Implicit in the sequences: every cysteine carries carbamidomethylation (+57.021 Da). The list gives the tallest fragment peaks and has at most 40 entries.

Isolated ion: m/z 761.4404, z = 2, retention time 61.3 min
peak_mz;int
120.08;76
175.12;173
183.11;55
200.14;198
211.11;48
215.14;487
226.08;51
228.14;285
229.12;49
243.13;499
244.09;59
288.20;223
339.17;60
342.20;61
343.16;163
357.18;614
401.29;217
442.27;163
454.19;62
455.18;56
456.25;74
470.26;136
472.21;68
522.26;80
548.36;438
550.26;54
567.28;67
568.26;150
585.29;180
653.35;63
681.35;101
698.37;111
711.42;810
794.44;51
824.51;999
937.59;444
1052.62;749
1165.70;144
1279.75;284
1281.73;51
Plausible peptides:
#1 LENLDILYFLLR (very high, 99%)
Modified residues: none; Molecular formula: C73H116N16O19; Mass error: +3.9 ppm; Taxon: Homo sapiens; Measured neutral mass: 1520.866 Da
Matched peaks: y(6) at 824.51, y(5) at 711.42, y(8) at 1052.62, b(3) at 357.18, b(2) at 243.13, a(2) at 215.14, y(7) at 937.59, y(4) at 548.36, int. NL at 228.14, y(10) at 1279.75, y(2) at 288.20, y(3) at 401.29, int. NL-CO at 200.14, b(5) at 585.29, y(1) at 175.12, int. NLD at 343.16, a(4) at 442.27, b(5)-NH3 at 568.26, y(9) at 1165.70, b(4) at 470.26, b(6) at 698.37, b(6)-NH3 at 681.35, F immonium at 120.08, int. NLDI at 456.25, int. ENLD at 472.21, b(5)-H2O at 567.28, int. LDI at 342.20, b(3)-H2O at 339.17, int. EN at 244.09, int. EN-H2O at 226.08, int. LD at 229.12

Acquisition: Species sampled: Homo sapiens. The proteins were cleaved with trypsin. Fragmentation = HCD.